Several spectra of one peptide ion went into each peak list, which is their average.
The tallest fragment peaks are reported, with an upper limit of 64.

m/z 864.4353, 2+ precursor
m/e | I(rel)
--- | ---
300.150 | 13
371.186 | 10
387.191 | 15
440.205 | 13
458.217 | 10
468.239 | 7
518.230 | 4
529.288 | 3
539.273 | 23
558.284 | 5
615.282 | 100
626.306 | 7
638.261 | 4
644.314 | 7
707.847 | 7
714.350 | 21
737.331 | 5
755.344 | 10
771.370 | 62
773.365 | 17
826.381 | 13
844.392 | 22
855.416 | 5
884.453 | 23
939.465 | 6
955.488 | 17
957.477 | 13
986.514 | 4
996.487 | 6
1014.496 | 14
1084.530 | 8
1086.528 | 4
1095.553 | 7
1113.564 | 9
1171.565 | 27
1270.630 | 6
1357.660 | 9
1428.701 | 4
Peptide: DALASVSEALGVPMPDR (prob. 0.99)
Formula: C73H122N20O26S
Monoisotopic mass: 1726.8560 Da
Matched intensity: 93%
Bond coverage: 12 of 16
Fragment ions: {"300.150": "b3", "371.186": "b4", "387.191": "y3", "440.205": "b5-H2O", "458.217": "b5", "518.230": "y4", "539.273": "b6-H2O", "615.282": "y5", "626.306": "b7-H2O", "644.314": "b7", "714.350": "y6", "755.344": "b8-H2O", "771.370": "y7", "773.365": "b8", "826.381": "b9-H2O", "844.392": "b9", "855.416": "precursor-H2O 2+", "884.453": "y8", "939.465": "b10-H2O", "955.488": "y9", "957.477": "b10", "986.514": "a11", "996.487": "b11-H2O", "1014.496": "b11", "1084.530": "y10", "1095.553": "b12-H2O", "1113.564": "b12", "1171.565": "y11", "1270.630": "y12", "1357.660": "y13", "1428.701": "y14"}

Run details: Sample origin: Zea mays. Acquired with CID fragmentation.